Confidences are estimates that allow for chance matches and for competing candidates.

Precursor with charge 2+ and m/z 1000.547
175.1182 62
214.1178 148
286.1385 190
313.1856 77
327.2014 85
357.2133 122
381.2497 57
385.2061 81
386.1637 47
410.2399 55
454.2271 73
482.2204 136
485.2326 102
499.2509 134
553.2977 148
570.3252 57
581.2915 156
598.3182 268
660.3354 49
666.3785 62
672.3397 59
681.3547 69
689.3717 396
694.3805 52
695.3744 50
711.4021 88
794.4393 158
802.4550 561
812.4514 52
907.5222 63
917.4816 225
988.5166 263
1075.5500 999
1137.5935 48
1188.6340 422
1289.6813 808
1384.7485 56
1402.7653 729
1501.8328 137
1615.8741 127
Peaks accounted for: y1 at 175.1182, int VN at 214.1178, b3 at 286.1385, int VNV at 313.1856, int NVL at 327.2014, a4 at 357.2133, b4 at 385.2061, int GDVN at 386.1637, b5-17 at 482.2204, b5 at 499.2509, a6 at 570.3252, b6-17 at 581.2915, b6 at 598.3182, y6-17 at 672.3397, y6 at 689.3717, b7-17 at 694.3805, b7 at 711.4021, b8-18 at 794.4393, y7 at 802.4550, b8 at 812.4514, b9-18 at 907.5222, y8 at 917.4816, y9 at 988.5166, y10 at 1075.5500, y11 at 1188.6340, y12 at 1289.6813, y13-18 at 1384.7485, y13 at 1402.7653, y14 at 1501.8328, y15 at 1615.8741
Suggested sequence: LGDVNVLTISADLPFAQAR (99%)
Mods: none | Chemical formula: C89H146N24O28 | Matched intensity: 90% | Protein's organism: Bacillus atrophaeus | Neutral mass: 1999.079 Da | Residues the ladder does not order: L1-D3, P14-A18

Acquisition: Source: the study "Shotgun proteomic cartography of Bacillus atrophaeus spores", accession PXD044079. The analysed material came from Bacillus atrophaeus ATCC 9372. The peptides come from proteins digested with trypsin. Analysis was carried out on Q Exactive HF.